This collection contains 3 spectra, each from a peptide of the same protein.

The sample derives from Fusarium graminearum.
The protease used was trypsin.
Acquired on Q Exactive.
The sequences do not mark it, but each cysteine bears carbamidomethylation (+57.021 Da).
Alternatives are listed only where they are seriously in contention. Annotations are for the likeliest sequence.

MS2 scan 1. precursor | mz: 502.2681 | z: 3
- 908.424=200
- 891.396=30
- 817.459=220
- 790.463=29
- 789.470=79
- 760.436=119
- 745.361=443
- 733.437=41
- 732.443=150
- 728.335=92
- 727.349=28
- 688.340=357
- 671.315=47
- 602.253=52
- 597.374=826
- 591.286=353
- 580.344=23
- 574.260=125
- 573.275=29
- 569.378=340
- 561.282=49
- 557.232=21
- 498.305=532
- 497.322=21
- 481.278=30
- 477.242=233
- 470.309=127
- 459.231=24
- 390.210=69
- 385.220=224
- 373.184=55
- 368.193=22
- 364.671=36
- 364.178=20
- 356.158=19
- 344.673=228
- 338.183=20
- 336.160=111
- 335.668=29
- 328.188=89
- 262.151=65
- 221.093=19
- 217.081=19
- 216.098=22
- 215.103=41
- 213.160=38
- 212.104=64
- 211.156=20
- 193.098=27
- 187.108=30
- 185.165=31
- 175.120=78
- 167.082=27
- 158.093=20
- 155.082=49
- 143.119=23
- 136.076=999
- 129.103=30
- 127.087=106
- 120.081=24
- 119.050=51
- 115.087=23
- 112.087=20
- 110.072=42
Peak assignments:
112.087  R-NH3 immonium
127.087  int GP-CO
136.076  Y immonium
155.082  int GP
158.093  y(1)-NH3
175.120  y(1)
185.165  int LV-CO
193.098  int YG-CO
212.104  int PN
213.160  int LV
216.098  int SQ
221.093  int YG
262.151  y(2)
335.668  y(6)-H2O^2
336.160  y(6)-NH3^2
344.673  y(6)^2
356.158  int GPNS
364.178  y(7)-H2O^2
364.671  y(7)-NH3^2
368.193  b(3)-NH3
373.184  y(7)^2
385.220  b(3)
390.210  y(3)
459.231  y(4)-H2O
470.309  a(4)
477.242  y(4)
481.278  b(4)-NH3
498.305  b(4)
569.378  a(5)
573.275  y(5)-H2O
574.260  y(5)-NH3
580.344  b(5)-NH3
591.286  y(5)
597.374  b(5)
671.315  y(6)-NH3
688.340  y(6)
727.349  y(7)-H2O
728.335  y(7)-NH3
732.443  a(6)
745.361  y(7)
760.436  b(6)
817.459  b(7)
891.396  y(8)-NH3
908.424  y(8)
Shortlist:
  RVELVYGPNSQSR 99%

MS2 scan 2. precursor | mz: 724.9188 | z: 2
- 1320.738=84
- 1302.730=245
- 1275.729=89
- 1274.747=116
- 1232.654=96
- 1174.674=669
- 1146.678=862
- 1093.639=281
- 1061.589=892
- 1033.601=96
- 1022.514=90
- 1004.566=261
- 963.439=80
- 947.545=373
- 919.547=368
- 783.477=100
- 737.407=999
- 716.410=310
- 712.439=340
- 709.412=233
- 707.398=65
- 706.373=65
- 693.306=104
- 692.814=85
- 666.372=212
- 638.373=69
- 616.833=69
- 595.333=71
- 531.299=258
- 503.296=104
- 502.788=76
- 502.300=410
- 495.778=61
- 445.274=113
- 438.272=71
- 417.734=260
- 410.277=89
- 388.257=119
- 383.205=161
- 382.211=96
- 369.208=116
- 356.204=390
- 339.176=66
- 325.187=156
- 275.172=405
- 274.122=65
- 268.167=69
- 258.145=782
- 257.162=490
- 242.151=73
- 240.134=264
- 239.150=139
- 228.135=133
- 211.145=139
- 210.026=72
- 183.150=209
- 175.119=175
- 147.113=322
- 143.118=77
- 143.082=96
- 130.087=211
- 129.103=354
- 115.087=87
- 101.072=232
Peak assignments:
101.072  Q immonium
115.087  a(2)
129.103  y(1)-H2O
130.087  y(1)-NH3
143.082  b(2)
147.113  y(1)
183.150  int PI-CO
211.145  int PI
228.135  int IGG
240.134  int PAA
242.151  int IQ
257.162  y(2)-H2O
258.145  y(2)-NH3
268.167  int PIG
275.172  y(2)
325.187  int PIGG
339.176  b(4)-NH3
356.204  b(4)
369.208  b(9)^2
382.211  int PAAAA
388.257  y(3)
417.734  b(10)^2
438.272  int PIGGI
445.274  y(4)
502.300  y(5)
502.788  b(12)^2
531.299  b(13)^2
595.333  b(7)
638.373  a(8)
666.372  b(8)
709.412  a(9)
712.439  y(7)
716.410  parent-NH3^2
737.407  b(9)
783.477  y(8)
919.547  a(11)
947.545  b(11)
1004.566  b(12)
1061.589  b(13)
1093.639  y(12)
1146.678  a(14)
1174.674  b(14)
1302.730  b(15)
Shortlist:
  AAGRPAAAAPIGGIQK 99%

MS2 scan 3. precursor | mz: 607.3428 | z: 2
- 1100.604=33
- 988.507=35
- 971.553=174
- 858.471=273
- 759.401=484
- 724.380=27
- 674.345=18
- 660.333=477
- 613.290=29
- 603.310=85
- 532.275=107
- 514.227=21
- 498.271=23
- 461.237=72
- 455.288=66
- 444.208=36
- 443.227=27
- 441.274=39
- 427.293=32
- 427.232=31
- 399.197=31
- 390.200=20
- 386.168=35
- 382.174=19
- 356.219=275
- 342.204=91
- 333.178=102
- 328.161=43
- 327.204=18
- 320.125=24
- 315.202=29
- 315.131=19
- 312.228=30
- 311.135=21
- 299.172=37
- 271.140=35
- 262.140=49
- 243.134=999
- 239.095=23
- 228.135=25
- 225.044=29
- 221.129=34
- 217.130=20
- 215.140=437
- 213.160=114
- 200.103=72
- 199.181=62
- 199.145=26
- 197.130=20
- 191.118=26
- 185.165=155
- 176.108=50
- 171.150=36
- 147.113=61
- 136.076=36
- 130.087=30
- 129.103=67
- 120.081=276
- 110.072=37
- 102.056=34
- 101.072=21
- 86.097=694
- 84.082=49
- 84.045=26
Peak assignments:
84.045  E-H2O immonium
84.082  K-NH3 immonium
86.097  L/I immonium
101.072  Q immonium
102.056  E immonium
129.103  y(1)-H2O
130.087  y(1)-NH3
147.113  y(1)
171.150  int VV-CO
185.165  int IV-CO
199.145  int VV
200.103  int AQ
213.160  int IV
215.140  a(2)
228.135  int VGA
243.134  b(2)
262.140  y(2)
271.140  int AAQ
299.172  int VGAA
312.228  int IVV
315.131  int QAD
327.204  int VVGA
328.161  int GAAQ
333.178  y(3)
342.204  int EIV
356.219  b(3)
386.168  int AQAD
427.293  a(4)
441.274  int EIVV
443.227  y(4)-H2O
444.208  y(4)-NH3
455.288  b(4)
461.237  y(4)
532.275  y(5)
603.310  y(6)
660.333  y(7)
759.401  y(8)
858.471  y(9)
971.553  y(10)
1100.604  y(11)
Shortlist:
  IEIVVGAAQADK 99%

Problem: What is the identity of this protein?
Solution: RRM domain-containing protein (FUG_LOCUS296755, A0A4U9FAF3, Gibberella zeae).

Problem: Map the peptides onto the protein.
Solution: AAGRPAAAAPIGGIQK (29-44), RVELVYGPNSQSR (97-109), IEIVVGAAQADK (141-152).

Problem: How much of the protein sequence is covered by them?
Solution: Together they cover 41 out of 253 residues (16%).